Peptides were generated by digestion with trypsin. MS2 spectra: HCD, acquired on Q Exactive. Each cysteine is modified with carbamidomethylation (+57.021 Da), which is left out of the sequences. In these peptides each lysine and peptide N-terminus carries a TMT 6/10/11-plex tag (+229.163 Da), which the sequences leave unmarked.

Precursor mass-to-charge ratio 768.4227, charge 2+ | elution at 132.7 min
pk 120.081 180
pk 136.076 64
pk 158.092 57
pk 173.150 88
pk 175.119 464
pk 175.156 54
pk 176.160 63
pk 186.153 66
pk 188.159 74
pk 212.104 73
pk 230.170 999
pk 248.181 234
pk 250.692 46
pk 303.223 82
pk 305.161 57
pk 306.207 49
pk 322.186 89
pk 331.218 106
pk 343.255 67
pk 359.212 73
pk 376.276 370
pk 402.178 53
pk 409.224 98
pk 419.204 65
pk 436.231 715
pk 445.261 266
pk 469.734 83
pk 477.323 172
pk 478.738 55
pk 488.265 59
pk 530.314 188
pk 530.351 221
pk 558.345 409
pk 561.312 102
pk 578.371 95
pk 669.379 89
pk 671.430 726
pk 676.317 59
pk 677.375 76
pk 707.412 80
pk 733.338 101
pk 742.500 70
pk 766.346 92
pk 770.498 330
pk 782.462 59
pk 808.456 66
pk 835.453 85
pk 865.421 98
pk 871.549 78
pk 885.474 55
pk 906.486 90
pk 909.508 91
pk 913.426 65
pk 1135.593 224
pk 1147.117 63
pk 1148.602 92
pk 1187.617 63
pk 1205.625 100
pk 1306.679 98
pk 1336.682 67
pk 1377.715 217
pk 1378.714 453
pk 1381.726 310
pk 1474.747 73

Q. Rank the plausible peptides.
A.
1. TGGIIVTNDNFR (99%)

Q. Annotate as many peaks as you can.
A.
ion	m/z
y1 +R	175.119
y2 +F	322.186
y3 +N	436.231
y6 +TND	766.346
y7 +V	865.421
y10 +GII	1148.602
y11 +G	1205.625
b1 +T	331.218
b3 +GG	445.261
b4 +I	558.345
b5 +I	671.430
b6 +V	770.498
b7 +T	871.549
y1-NH3	158.092
y2-NH3	305.161
y3-NH3	419.204
y11-H2O	1187.617
a1	303.223
a4	530.351
a6	742.500
imm F	120.081
intact tag	230.170

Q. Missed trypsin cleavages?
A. Zero.